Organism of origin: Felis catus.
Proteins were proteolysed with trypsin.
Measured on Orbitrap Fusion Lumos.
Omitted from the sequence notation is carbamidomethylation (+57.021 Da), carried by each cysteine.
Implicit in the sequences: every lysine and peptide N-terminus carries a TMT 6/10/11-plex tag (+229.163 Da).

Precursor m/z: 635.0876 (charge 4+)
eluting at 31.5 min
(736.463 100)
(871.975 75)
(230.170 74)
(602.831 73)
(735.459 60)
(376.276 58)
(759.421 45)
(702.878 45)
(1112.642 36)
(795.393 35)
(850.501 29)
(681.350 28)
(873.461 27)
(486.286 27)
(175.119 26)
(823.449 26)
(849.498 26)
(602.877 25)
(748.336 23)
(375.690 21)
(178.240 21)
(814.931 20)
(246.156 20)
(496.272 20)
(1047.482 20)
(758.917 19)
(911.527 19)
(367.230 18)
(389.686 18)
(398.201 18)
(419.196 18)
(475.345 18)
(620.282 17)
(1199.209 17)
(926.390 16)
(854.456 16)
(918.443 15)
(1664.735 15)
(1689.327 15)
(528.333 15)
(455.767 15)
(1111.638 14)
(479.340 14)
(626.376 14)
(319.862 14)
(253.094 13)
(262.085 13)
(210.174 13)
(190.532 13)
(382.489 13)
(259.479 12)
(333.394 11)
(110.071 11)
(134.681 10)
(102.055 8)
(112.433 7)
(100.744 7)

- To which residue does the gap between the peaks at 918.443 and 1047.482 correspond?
  Subtraction gives 129.039, which matches the residue mass of glutamate (E) (129.043).

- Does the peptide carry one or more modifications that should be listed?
  No modifications to list.

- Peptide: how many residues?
  Residues: 18.

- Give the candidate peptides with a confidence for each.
  HEANNPQLKEGLQNMEAR
Assignment confidence: firm
Other contenders: none in contention

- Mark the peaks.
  {"imm(E)": 102.055, "imm(H)": 110.071, "y1": 175.119, "cleaved tag": 230.170, "y2": 246.156, "b1": 367.230, "b5-NH3^2": 389.686, "b5^2": 398.201, "b2": 496.272, "y5": 620.282, "b4": 681.350, "y10^2": 702.878, "y6": 748.336, "y11^2": 759.421, "b5": 795.393, "y12-NH3^2": 814.931, "y12^2": 823.449, "y13^2": 871.975, "y8": 918.443, "y9": 1047.482}